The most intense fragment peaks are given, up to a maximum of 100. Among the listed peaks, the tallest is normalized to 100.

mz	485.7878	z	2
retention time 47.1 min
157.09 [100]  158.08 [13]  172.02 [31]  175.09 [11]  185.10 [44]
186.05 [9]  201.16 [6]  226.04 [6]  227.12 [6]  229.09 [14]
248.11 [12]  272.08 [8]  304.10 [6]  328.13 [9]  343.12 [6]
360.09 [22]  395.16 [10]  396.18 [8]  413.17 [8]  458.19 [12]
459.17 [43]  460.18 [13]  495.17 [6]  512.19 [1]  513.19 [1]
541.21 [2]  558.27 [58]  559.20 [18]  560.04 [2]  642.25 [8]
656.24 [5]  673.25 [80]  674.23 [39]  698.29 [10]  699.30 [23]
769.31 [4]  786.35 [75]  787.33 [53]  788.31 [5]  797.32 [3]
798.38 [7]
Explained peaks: 175.09 [y1 +R], 360.09 [y3 +AN], 459.17 [y4 +V], 558.27 [y5 +V], 673.25 [y6 +D], 786.35 [y7 +I], 185.10 [b2 +AI], 413.17 [b4 +ID], 512.19 [b5 +V], 272.08 [y2-NH3], 343.12 [y3-NH3], 541.21 [y5-NH3], 656.24 [y6-NH3], 328.13 [y6-H2O 2+], 769.31 [y7-NH3], 395.16 [b4-H2O], 495.17 [b5-NH3], 157.09 [a2], 460.18 [y4 M+1], 559.20 [y5 M+1], 674.23 [y6 M+1]
Candidate peptides:
#1 AIIDVVANR, 0.99
Formula: C42H75N13O13; Monoisotopic mass: 969.5607 Da; Precursor mass error: +0.3 ppm; Intensity explained: 70%; Cleavages seen: 6 of 8; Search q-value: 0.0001; Protein match: Annexin (anxa7.S, A0AA97PYN2); Position in protein: 247-255; Species: Xenopus laevis

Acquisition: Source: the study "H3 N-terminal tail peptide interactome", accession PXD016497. Species sampled: Xenopus laevis. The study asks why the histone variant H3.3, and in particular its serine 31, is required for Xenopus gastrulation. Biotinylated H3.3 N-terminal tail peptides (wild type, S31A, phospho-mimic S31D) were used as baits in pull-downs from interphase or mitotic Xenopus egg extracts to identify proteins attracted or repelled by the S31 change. Sample details: material: egg extract; extract: biotinylated H3.3 N-terminal tail peptide pull-down, streptavidin beads. Proteins were subjected to digestion with trypsin. Fragmentation was carried out by HCD, with Orbitrap Fusion as the instrument. Expect fragment mass errors of up to 0.5 m/z.